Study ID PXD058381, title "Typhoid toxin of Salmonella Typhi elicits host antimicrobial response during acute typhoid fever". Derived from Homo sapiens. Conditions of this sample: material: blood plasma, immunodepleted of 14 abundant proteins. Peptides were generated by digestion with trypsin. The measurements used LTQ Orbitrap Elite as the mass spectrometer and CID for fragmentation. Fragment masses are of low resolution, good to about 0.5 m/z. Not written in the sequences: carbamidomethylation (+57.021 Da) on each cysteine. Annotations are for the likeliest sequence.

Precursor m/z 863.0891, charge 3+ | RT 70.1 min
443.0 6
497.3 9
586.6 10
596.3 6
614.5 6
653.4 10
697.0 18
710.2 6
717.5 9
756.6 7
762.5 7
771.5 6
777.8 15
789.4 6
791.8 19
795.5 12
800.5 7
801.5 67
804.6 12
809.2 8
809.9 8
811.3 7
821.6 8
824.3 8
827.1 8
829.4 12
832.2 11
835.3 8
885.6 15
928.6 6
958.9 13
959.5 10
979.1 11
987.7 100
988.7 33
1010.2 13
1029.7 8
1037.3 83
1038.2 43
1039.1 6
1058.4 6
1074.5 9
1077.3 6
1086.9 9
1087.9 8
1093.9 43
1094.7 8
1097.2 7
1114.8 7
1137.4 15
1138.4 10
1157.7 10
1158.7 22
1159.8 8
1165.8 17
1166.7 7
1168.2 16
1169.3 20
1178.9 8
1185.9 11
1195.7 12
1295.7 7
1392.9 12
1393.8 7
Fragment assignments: y7 at 885.6 | y9 at 1158.7 | y10 at 1295.7 | y11 at 1392.9 | y11²⁺ at 697.0 | y17²⁺ at 987.7 | y18²⁺ at 1037.3 | y19²⁺ at 1093.9 | y20²⁺ at 1137.4 | y21²⁺ at 1165.8 | y21³⁺ at 777.8 | y22³⁺ at 809.9 | b6 at 614.5 | b12 at 1195.7 | y6-NH3 at 771.5 | y12-H2O²⁺ at 756.6 | b5-H2O at 497.3 | b6-H2O at 596.3 | b7-H2O at 653.4 | y9 13C at 1159.8 | y11 13C at 1393.8
Candidates:
1. CPGSIVGGCVAHPHSWPWQVSLR [0.99]
Mass error: +3.2 ppm
Intensity explained: 45%
Bond coverage: 10 of 22
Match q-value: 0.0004
Source protein: Apolipoprotein(a) (LPA, P08519)
Residues whose order the peaks leave open: G7-H12, S15-W16, P17-R23